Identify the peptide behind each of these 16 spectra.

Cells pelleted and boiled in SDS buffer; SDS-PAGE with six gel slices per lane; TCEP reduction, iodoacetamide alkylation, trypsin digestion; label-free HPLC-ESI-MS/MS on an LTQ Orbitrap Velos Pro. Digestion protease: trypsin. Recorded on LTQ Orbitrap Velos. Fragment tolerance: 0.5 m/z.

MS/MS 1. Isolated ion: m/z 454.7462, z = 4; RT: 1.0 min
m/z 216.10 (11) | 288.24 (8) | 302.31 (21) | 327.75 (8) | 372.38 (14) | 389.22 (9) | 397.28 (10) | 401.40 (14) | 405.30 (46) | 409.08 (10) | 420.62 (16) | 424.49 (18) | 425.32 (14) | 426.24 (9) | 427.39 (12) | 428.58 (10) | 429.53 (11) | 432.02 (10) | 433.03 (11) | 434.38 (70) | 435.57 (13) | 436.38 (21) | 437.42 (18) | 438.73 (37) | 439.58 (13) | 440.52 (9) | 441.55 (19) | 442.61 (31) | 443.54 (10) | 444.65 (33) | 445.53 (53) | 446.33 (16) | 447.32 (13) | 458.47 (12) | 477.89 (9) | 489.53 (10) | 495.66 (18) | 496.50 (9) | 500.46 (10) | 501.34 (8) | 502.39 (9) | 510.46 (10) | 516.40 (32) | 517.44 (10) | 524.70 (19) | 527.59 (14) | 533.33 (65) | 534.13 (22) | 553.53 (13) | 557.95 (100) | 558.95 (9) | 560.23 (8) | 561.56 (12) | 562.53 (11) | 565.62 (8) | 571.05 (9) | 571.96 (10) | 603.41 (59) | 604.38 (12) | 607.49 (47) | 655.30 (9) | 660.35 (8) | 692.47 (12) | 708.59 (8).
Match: LIGHHIADEQVSDILR
Match confidence: 0.90
Fragment matches:
557.95	b10++
434.38	b12+++
603.41	y5+
607.49	b11++
405.30	b11+++
516.40	y4+
401.40	y3+
604.38	y5+ isotope
429.53	b8++
517.44	y4+ isotope
288.24	y2+
708.59	b13++

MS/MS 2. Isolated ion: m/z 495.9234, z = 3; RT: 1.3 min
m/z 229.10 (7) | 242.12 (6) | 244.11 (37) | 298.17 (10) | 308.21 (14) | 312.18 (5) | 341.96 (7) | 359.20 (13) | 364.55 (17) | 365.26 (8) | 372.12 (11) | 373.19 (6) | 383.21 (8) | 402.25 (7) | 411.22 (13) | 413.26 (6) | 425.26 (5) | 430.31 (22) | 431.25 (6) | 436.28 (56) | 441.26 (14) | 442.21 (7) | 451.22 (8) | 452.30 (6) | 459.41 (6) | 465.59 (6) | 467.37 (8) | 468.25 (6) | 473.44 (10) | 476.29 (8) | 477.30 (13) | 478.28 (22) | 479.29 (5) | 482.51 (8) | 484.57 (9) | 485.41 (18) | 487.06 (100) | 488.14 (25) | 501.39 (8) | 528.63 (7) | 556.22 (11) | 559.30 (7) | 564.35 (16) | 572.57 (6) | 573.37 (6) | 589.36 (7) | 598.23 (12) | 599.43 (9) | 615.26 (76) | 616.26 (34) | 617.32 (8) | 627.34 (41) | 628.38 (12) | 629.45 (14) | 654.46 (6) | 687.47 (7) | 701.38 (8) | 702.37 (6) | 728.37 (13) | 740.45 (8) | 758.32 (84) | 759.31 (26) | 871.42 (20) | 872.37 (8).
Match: LDLVDAMIQGADPK
Match confidence: 0.99
Fragment matches:
487.06	y5+
758.32	b7+
615.26	y6+
436.28	b8++
627.34	b6+
244.11	y2+
616.26	y6+ isotope
759.31	b7+ isotope
488.14	y5+ isotope
430.31	y8++ or y4+
871.42	b8+
364.55	y7++
308.21	y6++
629.45	y12++
441.26	b4+
359.20	y3+
728.37	y7+
628.38	b6+ isotope
598.23	y6-NH3+
556.22	b5+
872.37	b8+ isotope
229.10	b2+

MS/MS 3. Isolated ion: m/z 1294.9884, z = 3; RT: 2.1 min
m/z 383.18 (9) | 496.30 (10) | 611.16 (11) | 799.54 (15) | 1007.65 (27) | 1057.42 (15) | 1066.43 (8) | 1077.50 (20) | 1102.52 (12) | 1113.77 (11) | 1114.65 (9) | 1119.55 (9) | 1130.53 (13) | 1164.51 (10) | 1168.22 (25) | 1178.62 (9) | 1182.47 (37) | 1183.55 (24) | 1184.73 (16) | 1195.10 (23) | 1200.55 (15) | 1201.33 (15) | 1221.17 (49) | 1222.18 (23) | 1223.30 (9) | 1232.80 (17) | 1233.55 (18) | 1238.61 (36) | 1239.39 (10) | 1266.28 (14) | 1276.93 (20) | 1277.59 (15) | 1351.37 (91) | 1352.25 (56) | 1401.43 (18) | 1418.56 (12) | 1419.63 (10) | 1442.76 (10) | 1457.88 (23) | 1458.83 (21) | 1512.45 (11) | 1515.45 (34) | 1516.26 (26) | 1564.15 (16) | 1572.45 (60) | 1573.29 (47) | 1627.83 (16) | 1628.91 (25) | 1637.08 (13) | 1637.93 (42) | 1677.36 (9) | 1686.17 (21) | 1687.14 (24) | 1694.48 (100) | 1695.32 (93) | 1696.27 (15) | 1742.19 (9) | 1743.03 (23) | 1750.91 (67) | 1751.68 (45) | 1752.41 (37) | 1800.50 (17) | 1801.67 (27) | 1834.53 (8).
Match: AVIVLDENDNVIFSQLVDEITHEPDYDAALNVLKA
Match confidence: 0.90
Fragment matches:
1694.48	y30++
1351.37	y24++
1750.91	y31++
1572.45	y28++
1221.17	y22++
1182.47	b11+
1238.61	y33+++
1515.45	y27++
1007.65	y18++
1183.55	b11+ isotope
1457.88	y26++
1077.50	y10+
1233.55	b22++
1800.50	y32++
1627.83	y29-H2O++
799.54	y8+
1277.59	b12-H2O+
1057.42	y19++ or b19++
1637.08	y29++
1418.56	y13+
1113.77	y20++
496.30	b5+
1419.63	y13+ isotope
1164.51	b21++ or b11-H2O+
1442.76	b13+
383.18	b4+
1066.43	b10-NH3+

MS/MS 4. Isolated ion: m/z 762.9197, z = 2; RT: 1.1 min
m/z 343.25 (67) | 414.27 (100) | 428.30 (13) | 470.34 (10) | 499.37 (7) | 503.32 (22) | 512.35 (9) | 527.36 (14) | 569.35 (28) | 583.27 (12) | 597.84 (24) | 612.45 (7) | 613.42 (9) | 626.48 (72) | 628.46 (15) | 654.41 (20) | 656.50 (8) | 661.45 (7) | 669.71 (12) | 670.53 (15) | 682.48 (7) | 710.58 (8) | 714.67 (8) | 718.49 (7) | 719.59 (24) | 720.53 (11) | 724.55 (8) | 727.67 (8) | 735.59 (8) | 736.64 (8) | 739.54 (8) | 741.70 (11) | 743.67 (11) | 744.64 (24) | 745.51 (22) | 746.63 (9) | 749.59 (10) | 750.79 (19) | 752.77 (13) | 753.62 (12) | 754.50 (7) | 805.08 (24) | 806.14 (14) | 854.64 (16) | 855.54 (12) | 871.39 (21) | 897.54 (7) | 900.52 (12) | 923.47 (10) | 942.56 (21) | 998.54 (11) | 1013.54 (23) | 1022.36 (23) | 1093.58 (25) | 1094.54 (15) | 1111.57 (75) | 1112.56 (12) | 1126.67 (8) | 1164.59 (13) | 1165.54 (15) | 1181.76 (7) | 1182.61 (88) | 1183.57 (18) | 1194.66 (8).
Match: GDLLLAANETLAPAR
Match confidence: 0.99
Fragment matches:
414.27	y4+
1182.61	b12+
1111.57	b11+
343.25	y3+
1093.58	b11-H2O+
1013.54	y10+
871.39	y8+
942.56	y9+
654.41	b7+
1183.57	b12+ isotope
628.46	y6+
1094.54	b11-H2O+ isotope
1165.54	b12-NH3+
527.36	y5+
1164.59	b12-H2O+
583.27	b6+
1112.56	b11+ isotope
998.54	b10+
512.35	b5+
739.54	y7-H2O+
1126.67	y11+
897.54	b9+

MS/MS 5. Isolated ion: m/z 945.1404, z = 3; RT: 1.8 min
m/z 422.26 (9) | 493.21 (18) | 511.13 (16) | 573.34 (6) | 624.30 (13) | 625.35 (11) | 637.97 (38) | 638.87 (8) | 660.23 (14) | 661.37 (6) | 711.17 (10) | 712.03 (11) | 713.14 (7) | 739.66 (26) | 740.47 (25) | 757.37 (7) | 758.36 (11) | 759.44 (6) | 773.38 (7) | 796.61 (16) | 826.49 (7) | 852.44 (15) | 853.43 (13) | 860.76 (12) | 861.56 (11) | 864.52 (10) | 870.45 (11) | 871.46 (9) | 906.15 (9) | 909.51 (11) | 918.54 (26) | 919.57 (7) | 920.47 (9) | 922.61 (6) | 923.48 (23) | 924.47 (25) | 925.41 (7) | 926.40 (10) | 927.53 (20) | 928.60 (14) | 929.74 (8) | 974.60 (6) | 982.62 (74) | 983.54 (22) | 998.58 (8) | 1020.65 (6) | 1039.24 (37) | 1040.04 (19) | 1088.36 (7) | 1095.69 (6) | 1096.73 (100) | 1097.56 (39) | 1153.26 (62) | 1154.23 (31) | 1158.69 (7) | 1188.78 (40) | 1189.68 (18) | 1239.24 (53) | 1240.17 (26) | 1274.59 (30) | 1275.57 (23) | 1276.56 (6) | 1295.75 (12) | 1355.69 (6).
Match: ENITALDLAGDELGFPGSLFLSHFNR
Match confidence: 0.90
Lower-ranked matches: DQITALDLAGDELGFPGSLFLSHFNR 0.05
Fragment matches, taking the likeliest candidate:
1096.73	y20++
982.62	y18++
1153.26	y21++
1239.24	y23++
1188.78	y22++
637.97	y11++
1039.24	y19++
1274.59	y11+
918.54	y16++
924.47	b9-NH3+
923.48	b9-H2O+
1275.57	y11+ isotope
796.61	y14++
660.23	y5+
624.30	b6-H2O+
1295.75	y24++
860.76	y15++
909.51	y16-H2O++
870.45	b8+
920.47	y7+
998.58	b10+
925.41	b9-NH3+ isotope
826.49	y23+++
757.37	b7+
773.38	y6+
1355.69	b13+
573.34	y4+
661.37	y5+ isotope

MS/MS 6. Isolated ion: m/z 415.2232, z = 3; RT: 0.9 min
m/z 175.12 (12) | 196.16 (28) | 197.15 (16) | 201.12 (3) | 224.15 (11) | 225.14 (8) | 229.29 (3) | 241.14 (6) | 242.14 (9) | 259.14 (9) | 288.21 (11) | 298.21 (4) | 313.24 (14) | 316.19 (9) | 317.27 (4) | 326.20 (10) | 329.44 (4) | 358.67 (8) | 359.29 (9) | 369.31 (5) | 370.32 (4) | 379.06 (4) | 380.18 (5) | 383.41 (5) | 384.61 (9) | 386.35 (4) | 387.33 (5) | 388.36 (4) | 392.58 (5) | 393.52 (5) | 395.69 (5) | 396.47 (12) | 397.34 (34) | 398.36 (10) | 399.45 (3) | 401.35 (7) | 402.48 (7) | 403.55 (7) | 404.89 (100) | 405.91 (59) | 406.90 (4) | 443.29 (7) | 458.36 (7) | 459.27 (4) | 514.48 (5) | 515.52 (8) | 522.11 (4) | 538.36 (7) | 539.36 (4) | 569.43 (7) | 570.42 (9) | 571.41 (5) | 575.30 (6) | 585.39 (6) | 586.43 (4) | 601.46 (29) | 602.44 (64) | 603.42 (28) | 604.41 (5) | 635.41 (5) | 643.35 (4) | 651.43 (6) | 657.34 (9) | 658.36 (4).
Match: NVEDLSQVALR
Match confidence: 0.90
Fragment matches:
196.16	b2-H2O+
175.12	y1+
288.21	y2+
326.20	b3-NH3+
359.29	y3+

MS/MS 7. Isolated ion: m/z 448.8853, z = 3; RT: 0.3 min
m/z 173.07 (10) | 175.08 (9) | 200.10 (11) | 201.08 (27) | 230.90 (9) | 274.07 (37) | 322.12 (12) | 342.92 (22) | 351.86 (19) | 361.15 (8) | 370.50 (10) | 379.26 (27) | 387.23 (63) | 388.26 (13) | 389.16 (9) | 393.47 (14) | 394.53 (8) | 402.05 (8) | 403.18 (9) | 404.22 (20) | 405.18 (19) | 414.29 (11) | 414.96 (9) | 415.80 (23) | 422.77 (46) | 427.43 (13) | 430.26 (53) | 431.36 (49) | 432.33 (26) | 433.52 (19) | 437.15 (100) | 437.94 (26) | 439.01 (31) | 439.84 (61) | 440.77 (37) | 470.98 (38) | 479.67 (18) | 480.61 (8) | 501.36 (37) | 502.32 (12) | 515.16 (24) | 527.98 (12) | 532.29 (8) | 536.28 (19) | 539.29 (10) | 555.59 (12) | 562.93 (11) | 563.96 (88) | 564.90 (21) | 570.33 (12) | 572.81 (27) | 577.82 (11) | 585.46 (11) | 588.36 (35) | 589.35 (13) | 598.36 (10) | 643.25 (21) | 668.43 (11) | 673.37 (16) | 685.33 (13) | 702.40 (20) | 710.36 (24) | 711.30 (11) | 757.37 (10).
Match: AEGEQQNSNLVR
Match confidence: 0.99
Fragment matches:
387.23	y3+
422.77	b8++
470.98	b9-H2O++ or y8-H2O++
274.07	y2+
501.36	y4+
588.36	y5+
379.26	b7++
201.08	b2+
572.81	y10++
515.16	b5+
415.80	y7++
643.25	b6+
702.40	y6+
351.86	y6++
536.28	b10++
479.67	b9++ or y8++
388.26	y3+ isotope
589.35	y5+ isotope
502.32	y4+ isotope
322.12	b6++
570.33	y5-H2O+
173.07	a2+
757.37	b7+
175.08	y1+

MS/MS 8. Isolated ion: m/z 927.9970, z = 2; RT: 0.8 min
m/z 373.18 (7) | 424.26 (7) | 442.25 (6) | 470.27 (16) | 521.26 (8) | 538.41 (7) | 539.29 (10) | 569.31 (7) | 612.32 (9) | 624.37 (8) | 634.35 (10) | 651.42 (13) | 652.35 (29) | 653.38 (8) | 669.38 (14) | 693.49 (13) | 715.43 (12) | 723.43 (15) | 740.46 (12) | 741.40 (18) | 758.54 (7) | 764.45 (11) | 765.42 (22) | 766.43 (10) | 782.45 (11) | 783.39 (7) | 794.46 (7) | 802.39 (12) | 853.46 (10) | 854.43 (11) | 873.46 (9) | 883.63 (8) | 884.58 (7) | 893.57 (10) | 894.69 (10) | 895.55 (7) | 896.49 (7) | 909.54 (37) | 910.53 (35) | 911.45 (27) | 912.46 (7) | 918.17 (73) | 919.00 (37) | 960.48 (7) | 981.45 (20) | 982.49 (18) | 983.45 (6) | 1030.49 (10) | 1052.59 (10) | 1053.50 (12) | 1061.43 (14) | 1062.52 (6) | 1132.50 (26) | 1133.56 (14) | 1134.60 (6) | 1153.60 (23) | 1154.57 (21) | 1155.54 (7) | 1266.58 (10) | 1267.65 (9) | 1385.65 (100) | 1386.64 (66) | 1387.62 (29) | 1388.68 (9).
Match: KVEIPGVATSASPSAEVGR
Match confidence: 0.90
Fragment matches:
1385.65	y15+
1386.64	y15+ isotope
1132.50	y12+
470.27	b4+
723.43	b7+
1061.43	y11+
1133.56	y12+ isotope
693.49	y15++
802.39	y8+
1053.50	b11+
715.43	y7+
539.29	a5+
873.46	y9+
624.37	b6+
794.46	b8+
960.48	y10+
1062.52	y11+ isotope

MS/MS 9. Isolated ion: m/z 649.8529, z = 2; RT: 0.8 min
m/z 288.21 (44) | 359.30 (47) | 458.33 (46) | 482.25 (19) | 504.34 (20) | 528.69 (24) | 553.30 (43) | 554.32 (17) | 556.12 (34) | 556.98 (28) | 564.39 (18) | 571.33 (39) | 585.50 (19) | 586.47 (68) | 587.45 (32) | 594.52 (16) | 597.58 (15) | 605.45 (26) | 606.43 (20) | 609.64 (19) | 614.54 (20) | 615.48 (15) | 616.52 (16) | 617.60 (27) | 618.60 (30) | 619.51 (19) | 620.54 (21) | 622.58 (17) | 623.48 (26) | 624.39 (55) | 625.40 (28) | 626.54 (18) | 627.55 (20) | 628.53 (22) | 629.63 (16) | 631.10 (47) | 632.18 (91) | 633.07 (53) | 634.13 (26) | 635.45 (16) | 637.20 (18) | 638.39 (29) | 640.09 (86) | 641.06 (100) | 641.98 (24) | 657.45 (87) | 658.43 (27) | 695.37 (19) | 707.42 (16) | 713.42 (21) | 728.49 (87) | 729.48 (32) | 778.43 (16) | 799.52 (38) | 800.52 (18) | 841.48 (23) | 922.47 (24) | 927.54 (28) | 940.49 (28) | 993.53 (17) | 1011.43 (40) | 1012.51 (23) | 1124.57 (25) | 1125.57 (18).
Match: EIEQAAAQVALR
Match confidence: 0.99
Fragment matches:
641.06	precursor-H2O++
728.49	y7+
657.45	y6+
586.47	y5+
624.39	b6-H2O+
359.30	y3+
458.33	y4+
288.21	y2+
553.30	b5-H2O+
1011.43	b10+
571.33	b5+
799.52	y8+
587.45	y5+ isotope
729.48	y7+ isotope
940.49	b9+
625.40	b6-H2O+ isotope
927.54	y9+
658.43	y6+ isotope
1124.57	b11+
922.47	b9-H2O+
1012.51	b10+ isotope
841.48	b8+
713.42	b7+
585.50	y11++
482.25	b4-H2O+
695.37	b7-H2O+
1125.57	b11+ isotope
800.52	y8+ isotope
993.53	b10-H2O+

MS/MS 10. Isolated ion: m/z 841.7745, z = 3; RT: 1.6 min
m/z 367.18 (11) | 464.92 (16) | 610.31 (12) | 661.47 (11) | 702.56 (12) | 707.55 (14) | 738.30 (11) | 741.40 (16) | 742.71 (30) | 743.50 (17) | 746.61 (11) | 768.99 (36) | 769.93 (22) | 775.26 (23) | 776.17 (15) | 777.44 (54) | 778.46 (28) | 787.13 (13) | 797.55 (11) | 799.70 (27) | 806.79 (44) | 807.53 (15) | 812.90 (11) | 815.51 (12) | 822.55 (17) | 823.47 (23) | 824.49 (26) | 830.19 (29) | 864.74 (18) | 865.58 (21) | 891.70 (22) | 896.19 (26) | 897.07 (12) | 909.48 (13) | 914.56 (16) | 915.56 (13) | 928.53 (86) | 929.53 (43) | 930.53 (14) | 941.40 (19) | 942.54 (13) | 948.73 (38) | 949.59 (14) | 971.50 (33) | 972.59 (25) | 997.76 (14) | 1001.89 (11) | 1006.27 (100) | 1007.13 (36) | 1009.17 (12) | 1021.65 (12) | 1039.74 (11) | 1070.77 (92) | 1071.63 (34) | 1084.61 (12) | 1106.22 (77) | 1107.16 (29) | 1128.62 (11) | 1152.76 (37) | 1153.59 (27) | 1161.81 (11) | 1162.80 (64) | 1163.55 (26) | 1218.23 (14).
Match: QALAEDNLALAESLLGHPFTISGR
Match confidence: 0.99
Fragment matches:
1006.27	y19++
1070.77	y20++
1106.22	y21++
1162.80	y22++
777.44	y7+
948.73	y18++
971.50	y9+
778.46	y7+ isotope
799.70	y15++
972.59	y9+ isotope
891.70	y17++
914.56	y8+
707.55	y13++
909.48	b9-NH3+
610.31	b6-H2O+
1084.61	y10+
1039.74	b10+
367.18	b4-NH3+

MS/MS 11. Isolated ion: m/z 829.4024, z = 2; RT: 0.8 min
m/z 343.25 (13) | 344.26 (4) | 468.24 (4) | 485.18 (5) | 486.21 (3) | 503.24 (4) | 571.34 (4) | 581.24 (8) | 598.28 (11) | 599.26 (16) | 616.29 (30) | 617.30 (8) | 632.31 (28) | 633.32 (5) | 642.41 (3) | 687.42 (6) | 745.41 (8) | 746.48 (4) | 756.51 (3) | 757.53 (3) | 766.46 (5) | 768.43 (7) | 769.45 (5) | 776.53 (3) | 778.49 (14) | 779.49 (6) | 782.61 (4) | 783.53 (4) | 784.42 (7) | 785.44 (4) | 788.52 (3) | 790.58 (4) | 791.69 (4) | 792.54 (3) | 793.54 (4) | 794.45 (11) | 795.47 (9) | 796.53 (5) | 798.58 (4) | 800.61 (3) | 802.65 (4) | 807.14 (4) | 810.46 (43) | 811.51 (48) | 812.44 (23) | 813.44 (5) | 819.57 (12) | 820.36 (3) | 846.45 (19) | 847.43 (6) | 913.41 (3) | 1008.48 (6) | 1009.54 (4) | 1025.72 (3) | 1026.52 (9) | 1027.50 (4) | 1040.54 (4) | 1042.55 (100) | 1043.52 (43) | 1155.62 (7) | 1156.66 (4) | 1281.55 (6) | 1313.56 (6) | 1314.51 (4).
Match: GDTNDLPVTINADNAK
Match confidence: 0.90
Fragment matches:
1042.55	y10+
1043.52	y10+ isotope
616.29	b6+
632.31	y6+
846.45	y8+
599.26	b6-NH3+
794.45	b8-H2O+
598.28	b6-H2O+
1026.52	b10+
617.30	b6+ isotope
745.41	y7+
1155.62	y11+
784.42	a8+
1008.48	b10-H2O+
847.43	y8+ isotope
485.18	b5-H2O+
633.32	y6+ isotope
503.24	b5+
1027.50	b10+ isotope
746.48	y7+ isotope
1156.66	y11+ isotope
913.41	b9+

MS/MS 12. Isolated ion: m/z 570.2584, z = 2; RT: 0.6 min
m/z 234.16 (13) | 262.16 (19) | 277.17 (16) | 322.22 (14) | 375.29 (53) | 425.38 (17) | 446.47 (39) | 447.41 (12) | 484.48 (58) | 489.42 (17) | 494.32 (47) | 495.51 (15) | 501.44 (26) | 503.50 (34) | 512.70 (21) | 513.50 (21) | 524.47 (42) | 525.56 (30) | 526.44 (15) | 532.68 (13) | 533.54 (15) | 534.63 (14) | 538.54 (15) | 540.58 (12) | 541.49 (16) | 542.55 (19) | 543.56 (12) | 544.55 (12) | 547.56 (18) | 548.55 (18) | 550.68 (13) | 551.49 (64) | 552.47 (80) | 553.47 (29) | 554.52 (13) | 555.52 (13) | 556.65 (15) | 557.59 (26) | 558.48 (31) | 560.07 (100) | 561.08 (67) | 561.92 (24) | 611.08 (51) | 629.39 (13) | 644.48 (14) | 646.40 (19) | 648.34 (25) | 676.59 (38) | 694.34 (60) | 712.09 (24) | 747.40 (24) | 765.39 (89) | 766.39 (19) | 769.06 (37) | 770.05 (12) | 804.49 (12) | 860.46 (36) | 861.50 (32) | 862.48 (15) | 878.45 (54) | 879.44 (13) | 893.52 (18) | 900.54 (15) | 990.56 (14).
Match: NFLAEAGDM[+15.9949]R
Match confidence: 0.99
Fragment matches:
765.39	y7+
694.34	y6+
878.45	y8+
375.29	b3+
494.32	y4+
747.40	y7-H2O+
513.50	y9++
766.39	y7+ isotope
646.40	b6+
262.16	b2+
495.51	y4+ isotope
322.22	y2+
629.39	b6-NH3+
879.44	y8+ isotope
234.16	a2+

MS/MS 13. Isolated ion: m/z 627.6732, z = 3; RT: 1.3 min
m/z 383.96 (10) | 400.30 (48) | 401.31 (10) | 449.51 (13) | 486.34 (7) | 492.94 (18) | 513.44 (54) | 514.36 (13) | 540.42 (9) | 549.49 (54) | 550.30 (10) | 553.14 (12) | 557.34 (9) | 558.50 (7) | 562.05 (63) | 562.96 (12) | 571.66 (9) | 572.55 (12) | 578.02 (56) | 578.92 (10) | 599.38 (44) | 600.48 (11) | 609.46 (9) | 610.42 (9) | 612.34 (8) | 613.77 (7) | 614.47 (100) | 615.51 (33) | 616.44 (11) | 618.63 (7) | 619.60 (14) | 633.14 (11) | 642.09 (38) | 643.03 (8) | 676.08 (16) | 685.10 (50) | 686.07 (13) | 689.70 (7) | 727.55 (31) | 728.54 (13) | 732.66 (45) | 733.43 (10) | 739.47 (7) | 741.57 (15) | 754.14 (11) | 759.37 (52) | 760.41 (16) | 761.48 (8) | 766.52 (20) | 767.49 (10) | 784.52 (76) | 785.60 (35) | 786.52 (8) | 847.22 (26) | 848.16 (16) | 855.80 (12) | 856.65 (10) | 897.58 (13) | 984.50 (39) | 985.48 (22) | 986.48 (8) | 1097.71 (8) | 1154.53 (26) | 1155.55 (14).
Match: AVGEELC[+57.0215]PQLGLTIPVGK
Match confidence: 0.99
Fragment matches:
614.47	y6+
784.52	y8+
562.05	y11++
578.02	b11++
549.49	b10++
513.44	y5+
759.37	b7+
685.10	b13++
400.30	y4+
732.66	b14-H2O++
599.38	b6+
984.50	b9+
642.09	y12++
785.60	y8+ isotope
615.51	y6+ isotope
727.55	y7+
1154.53	b11+
985.48	b9+ isotope
766.52	y8-H2O+
492.94	b9++
760.41	b7+ isotope
676.08	b13-H2O++
741.57	b14++
1155.55	b11+ isotope
449.51	y9++
728.54	y7+ isotope
514.36	y5+ isotope
897.58	y9+
754.14	y14-H2O++
600.48	b6+ isotope
401.31	y4+ isotope
540.42	b10-H2O++
1097.71	b10+
486.34	b5+

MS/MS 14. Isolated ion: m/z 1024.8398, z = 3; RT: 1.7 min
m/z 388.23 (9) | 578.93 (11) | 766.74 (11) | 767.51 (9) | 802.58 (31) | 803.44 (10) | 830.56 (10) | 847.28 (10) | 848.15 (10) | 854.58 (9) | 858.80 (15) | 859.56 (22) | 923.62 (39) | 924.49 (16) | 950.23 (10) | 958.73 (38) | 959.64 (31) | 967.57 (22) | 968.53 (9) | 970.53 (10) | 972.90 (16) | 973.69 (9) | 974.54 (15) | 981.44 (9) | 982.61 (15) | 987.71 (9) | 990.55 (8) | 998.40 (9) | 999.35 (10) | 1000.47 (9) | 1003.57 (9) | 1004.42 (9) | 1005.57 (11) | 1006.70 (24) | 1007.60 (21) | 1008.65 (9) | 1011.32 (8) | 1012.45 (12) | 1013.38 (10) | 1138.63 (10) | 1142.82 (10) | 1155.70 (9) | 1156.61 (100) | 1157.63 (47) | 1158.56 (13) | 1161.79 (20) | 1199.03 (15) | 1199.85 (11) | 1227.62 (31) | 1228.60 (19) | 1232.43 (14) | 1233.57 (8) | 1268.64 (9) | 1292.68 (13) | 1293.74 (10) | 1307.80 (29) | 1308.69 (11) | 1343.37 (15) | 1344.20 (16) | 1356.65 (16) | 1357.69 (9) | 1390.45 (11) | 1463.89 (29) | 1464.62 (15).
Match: GTDIM[+15.9949]LGGSWQAEVAALEAPTEEQIAQIK
Match confidence: 0.90
Fragment matches:
1156.61	y10+
1157.63	y10+ isotope
923.62	b18++
958.73	y8+ or b19++
802.58	b16++
1227.62	y11+
1307.80	b25++
1463.89	b28++
1228.60	y11+ isotope
1356.65	y12+
858.80	b17++
1343.37	b26++
578.93	y10++
766.74	b15++
1138.63	y10-H2O+
1357.69	y12+ isotope
388.23	y3+

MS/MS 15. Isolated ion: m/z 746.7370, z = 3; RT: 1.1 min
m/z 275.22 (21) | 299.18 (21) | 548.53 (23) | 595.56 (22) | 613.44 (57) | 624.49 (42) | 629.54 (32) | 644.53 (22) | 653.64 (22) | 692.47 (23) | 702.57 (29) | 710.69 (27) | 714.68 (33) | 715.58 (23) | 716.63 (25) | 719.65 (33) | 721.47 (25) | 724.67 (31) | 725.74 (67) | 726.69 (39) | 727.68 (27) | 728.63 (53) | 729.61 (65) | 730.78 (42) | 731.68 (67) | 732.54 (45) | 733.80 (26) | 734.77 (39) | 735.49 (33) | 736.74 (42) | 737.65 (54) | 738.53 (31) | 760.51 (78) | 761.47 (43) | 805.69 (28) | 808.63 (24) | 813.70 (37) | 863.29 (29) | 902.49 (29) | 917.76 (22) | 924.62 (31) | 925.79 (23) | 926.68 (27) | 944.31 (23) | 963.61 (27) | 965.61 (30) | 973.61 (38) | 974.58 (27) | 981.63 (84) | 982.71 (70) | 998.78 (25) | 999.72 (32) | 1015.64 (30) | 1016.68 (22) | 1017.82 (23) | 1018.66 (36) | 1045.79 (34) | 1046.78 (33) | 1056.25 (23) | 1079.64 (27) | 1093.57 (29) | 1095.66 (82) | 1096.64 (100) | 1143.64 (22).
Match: KLNSAVFPSAQGGPLM[+15.9949]HVIAGK
Match confidence: 0.99
Fragment matches:
981.63	y9+
1095.66	y11+
760.51	b7+
613.44	b6+
761.47	b7+ isotope
624.49	y6+
734.77	b15++
813.70	y16++
629.54	b13++
1015.64	b10+
863.29	y17++
963.61	y9-H2O+
548.53	y11++
1143.64	b11+
1016.68	b10+ isotope
275.22	y3+

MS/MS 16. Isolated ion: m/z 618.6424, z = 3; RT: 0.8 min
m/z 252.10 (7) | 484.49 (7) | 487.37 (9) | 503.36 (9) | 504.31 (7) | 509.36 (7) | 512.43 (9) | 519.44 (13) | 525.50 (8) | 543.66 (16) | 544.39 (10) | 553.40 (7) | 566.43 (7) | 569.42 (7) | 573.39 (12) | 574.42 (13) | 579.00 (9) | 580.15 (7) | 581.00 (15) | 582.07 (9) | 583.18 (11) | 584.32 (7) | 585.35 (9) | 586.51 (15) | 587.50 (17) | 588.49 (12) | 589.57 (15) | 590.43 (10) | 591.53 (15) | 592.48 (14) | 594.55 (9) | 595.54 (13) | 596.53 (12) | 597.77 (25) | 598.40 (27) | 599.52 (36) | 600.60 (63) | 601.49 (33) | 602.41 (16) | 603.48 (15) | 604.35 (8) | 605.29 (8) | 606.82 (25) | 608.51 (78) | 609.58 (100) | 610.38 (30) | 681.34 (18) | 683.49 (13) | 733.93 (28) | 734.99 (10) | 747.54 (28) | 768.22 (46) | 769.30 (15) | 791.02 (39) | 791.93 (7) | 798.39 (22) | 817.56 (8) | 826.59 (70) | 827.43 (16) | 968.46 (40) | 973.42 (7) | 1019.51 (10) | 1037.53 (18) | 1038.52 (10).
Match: TTASGAIKDQISGYEGGAK
Match confidence: 0.90
Fragment matches:
826.59	y17++
768.22	y8+
791.02	y16++
747.54	y15++
681.34	y7+
587.50	b12++
543.66	b11++
769.30	y8+ isotope
683.49	y13++
487.37	b10++
973.42	b10+